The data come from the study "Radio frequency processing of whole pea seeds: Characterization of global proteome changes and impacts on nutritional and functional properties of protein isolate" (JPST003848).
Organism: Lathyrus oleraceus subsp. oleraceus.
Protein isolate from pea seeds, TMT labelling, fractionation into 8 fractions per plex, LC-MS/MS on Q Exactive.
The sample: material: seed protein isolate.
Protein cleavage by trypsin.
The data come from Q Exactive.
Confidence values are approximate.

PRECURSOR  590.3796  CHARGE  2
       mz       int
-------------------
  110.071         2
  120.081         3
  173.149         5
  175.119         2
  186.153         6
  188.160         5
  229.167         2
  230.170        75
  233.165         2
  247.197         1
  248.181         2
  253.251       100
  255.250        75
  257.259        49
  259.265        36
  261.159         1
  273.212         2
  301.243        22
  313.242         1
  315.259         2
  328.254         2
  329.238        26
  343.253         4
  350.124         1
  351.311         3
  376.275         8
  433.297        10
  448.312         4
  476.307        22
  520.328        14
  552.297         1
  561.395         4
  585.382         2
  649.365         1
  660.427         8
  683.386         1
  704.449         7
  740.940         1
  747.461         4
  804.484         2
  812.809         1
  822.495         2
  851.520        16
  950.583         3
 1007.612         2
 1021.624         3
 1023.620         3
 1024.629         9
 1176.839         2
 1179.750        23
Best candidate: [+229.1629]-VFLASGK[+229.1629] (0.98)
Elemental formula: C50[13C]8H96N10[15N]2O13; Precursor error: +1.5 ppm; Share of listed intensity explained: 42%; Bond coverage: 5 of 6; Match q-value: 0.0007; Protein match: 3-isopropylmalate dehydratase large subunit (KIW84_063459, A0A9D4W7R0); Protein positions: 390-396; Species: Pisum sativum; Residues whose order the peaks leave open: L3-A4
Assignments: 230.170: cleaved tag; 329.238: b1; 1179.750: precursor; 301.243: a1; 476.307: b2; 851.520: y6; 520.328: y3; 433.297: y2; 376.275: y1; 660.427: b4; 704.449: y5; 448.312: a2; 561.395: a3; 747.461: b5; 120.081: imm F; 804.484: b6